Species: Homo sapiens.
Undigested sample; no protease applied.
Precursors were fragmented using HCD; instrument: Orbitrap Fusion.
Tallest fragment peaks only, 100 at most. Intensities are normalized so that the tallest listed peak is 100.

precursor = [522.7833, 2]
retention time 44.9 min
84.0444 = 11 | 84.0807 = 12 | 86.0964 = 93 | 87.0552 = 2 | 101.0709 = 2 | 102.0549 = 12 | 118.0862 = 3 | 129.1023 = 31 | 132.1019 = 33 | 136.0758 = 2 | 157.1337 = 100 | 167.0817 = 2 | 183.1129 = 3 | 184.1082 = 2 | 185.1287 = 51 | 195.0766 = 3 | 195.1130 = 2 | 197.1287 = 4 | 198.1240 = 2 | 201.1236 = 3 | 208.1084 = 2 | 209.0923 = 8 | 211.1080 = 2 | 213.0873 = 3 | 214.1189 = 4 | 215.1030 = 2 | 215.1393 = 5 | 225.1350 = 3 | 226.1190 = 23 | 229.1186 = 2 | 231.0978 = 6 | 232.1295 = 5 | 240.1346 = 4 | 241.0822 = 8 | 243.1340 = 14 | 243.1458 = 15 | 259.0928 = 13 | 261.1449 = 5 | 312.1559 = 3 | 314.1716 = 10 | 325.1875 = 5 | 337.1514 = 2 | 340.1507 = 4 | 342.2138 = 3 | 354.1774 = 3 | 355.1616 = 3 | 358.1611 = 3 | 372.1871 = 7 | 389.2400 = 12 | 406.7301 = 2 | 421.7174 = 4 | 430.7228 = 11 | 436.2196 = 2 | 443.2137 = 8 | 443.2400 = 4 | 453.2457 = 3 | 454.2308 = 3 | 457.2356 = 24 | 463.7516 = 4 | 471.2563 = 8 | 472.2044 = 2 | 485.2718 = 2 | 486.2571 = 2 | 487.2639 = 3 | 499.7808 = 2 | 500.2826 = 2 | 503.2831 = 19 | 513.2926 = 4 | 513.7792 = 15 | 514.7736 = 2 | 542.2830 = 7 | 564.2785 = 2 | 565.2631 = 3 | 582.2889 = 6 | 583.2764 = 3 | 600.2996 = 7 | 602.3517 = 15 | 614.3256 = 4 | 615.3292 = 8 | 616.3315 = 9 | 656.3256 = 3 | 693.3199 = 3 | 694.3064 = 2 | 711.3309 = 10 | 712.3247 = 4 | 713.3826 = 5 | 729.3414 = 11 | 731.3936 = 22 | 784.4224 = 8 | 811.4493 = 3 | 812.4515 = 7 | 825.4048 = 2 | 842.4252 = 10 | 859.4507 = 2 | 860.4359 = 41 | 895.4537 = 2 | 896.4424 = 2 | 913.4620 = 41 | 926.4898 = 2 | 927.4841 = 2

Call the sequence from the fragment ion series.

Neutral precursor mass: 1043.552 Da, from m/z 522.7833 at charge 2+.

With water plus a proton (19.018) as the starting point, the y ladder from the C-terminus reads:
y1 132.1019: +113.0841 = L/I
y2 261.1449: +129.0430 = E
y3 389.2400: +128.0951 = K
y4 503.2831: +114.0431 = N
y5 602.3517: +99.0686 = V
y6 731.3936: +129.0419 = E
y7 860.4359: +129.0423 = E
From the last y ion to the intact peptide (MH+): 184.12 = a gap that fits A + L/I (order open)

b ions, from the N-terminus, starting at a proton (1.007):
b2 185.1287: +184.1214 = a gap that fits A + L/I (order open)
b3 314.1716: +129.0429 = E
b4 443.2137: +129.0421 = E
b5 542.2830: +99.0693 = V
b6 656.3256: +114.0426 = N
b7 784.4224: +128.0968 = K
b8 913.4620: +129.0396 = E
MH+ - H2O - last b ion: 113.09 = L/I

These singly charged ions give only part of the sequence: <gap 184.1214>EEVNKEL. Any L could be I.

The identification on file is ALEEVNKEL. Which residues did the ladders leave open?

184.1214: AL, 184.121 by calculation
Peptide mass: 1043.550 Da (calculated).

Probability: 99%
Fragment matches: 84.04 [Imm-E-H2O], 84.08 [Imm-K-NH3], 86.10 [Imm-L/I], 87.06 [Imm-N], 102.05 [Imm-E], 132.10 [y1], 157.13 [a2], 185.13 [b2], 201.12 [EV-CO internal], 211.11 [EV-H2O internal], 214.12 [VN internal], 229.12 [EV internal], 231.10 [EE-CO internal], 241.08 [EE-H2O internal], 243.13 [y2-H2O], 243.15 [NK internal], 259.09 [EE internal], 261.14 [y2], 314.17 [b3], 340.15 [EEV-H2O internal], 342.21 [VNK internal], 354.18 [NKE-H2O internal], 358.16 [EEV internal], 372.19 [NKE internal], 389.24 [y3], 421.72 [y7-H2O++], 430.72 [y7++], 443.21 [b4], 457.24 [b8++], 471.26 [EVNK internal], 472.20 [EEVN internal], 485.27 [y4-H2O], 486.26 [y4-NH3], 487.26 [y8++], 503.28 [y4], 513.78 [p-H2O++], 542.28 [b5], 602.35 [y5], 656.33 [b6], 713.38 [y6-H2O], 731.39 [y6], 784.42 [b7], 842.43 [y7-H2O], 860.44 [y7], 895.45 [b8-H2O], 896.44 [b8-NH3], 913.46 [b8]